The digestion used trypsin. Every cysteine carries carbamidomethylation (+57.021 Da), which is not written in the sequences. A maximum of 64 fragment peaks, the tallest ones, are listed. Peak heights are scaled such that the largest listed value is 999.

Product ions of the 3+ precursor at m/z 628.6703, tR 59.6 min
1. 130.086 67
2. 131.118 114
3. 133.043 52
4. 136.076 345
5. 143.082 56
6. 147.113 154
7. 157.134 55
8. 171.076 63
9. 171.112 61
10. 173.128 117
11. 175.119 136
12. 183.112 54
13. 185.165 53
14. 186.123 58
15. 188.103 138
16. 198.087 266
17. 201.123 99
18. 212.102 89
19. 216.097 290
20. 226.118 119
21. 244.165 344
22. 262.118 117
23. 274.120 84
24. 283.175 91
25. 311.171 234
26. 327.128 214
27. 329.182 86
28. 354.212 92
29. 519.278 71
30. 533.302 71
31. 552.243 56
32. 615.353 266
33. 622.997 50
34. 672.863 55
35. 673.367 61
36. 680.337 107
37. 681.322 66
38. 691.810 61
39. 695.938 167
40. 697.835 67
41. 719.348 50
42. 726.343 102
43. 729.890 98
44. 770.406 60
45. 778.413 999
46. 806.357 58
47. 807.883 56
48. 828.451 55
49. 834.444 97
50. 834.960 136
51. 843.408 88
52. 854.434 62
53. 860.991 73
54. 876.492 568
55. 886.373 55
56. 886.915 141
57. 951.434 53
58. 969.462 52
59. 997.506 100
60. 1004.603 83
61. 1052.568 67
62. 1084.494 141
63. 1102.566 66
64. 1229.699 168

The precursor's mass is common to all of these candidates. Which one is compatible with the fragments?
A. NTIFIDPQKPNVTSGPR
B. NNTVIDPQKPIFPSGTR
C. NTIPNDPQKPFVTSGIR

Answer: C
How many b and y ions does each candidate match? 5 for A, 2 for B and 11 for C.

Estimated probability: 0.99
Fragment assignments: 175.119 y1 +R; 533.302 y5; 876.492 y8 +PFV; 1229.699 y11 +PQK; 615.353 y11++; 672.863 y12++ +D; 729.890 y13++ +N; 778.413 y14++ +P; 519.278 y14+++; 834.960 y15++ +I; 216.097 b2 +NT; 329.182 b3 +I; 198.087 b2-H2O; 311.171 b3-H2O; 188.103 a2; 622.997 parent-NH3+++; 171.112 int GI; 173.128 int VT-CO; 183.112 int VT-H2O; 201.123 int VT; 212.102 int PN; 226.118 int PQ; 327.128 int PND; 354.212 int PQK; 552.243 int PNDPQ; 680.337 int PNDPQK; 673.367 y12++ 13C